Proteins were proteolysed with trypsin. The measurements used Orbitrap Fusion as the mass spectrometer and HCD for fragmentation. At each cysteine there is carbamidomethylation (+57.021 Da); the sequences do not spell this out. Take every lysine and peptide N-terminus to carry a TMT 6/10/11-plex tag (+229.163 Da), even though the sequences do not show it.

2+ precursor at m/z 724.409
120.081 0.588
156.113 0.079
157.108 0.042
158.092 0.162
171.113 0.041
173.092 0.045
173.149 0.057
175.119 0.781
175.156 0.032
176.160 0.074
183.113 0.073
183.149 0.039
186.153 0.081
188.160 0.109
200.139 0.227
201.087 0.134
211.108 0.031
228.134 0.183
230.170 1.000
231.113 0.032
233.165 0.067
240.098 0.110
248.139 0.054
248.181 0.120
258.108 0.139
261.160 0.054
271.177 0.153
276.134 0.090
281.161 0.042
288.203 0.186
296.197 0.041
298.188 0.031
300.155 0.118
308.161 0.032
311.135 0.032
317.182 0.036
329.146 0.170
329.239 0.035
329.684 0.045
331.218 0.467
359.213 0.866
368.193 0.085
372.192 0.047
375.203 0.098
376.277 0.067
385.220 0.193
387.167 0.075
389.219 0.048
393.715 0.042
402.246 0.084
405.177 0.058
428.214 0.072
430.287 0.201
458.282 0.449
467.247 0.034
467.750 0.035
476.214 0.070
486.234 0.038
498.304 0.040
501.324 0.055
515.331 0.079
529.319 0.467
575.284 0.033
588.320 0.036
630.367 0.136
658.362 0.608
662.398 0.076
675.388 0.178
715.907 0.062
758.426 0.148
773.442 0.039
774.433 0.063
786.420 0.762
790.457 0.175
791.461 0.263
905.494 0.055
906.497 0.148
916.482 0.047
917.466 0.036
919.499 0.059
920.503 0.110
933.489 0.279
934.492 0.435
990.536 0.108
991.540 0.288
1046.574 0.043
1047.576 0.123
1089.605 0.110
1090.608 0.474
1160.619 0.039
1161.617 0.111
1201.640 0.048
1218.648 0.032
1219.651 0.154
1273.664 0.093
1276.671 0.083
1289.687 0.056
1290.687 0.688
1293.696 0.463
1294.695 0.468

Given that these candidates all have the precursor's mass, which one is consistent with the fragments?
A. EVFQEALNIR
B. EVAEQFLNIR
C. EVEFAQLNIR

B, which is EVAEQFLNIR. Series b and y, matched ions: 11 for A, 17 for B and 11 for C.

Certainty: 0.99
Peak assignments:
immonium F	120.081
y1-18	157.108
y1-17	158.092
int. VA	171.113
int. AE-28	173.092
y1	175.119
int. LN-28	200.139
int. AE	201.087
int. LN	228.134
intact tag	230.170
int. FL-28	233.165
int. EQ-18	240.098
int. QF-28	248.139
int. EQ	258.108
int. FL	261.160
y2-17	271.177
int. QF	276.134
y2	288.203
int. VAE	300.155
int. AEQ-18	311.135
int. AEQ	329.146
a1	331.218
b1	359.213
int. FLN	375.203
y3-17	385.220
int. EQF-18	387.167
int. QFL	389.219
y3	402.246
int. EQF	405.177
int. VAEQ	428.214
a2	430.287
b2	458.282
int. AEQF	476.214
y4-17	498.304
a3	501.324
y4	515.331
b3	529.319
a4	630.367
b4	658.362
y5	662.398
a5	758.426
b5	786.420
y6	790.457
a6	905.494
y7	919.499
b6	933.489
y8	990.536
b7	1046.574
y9	1089.605
b8	1160.619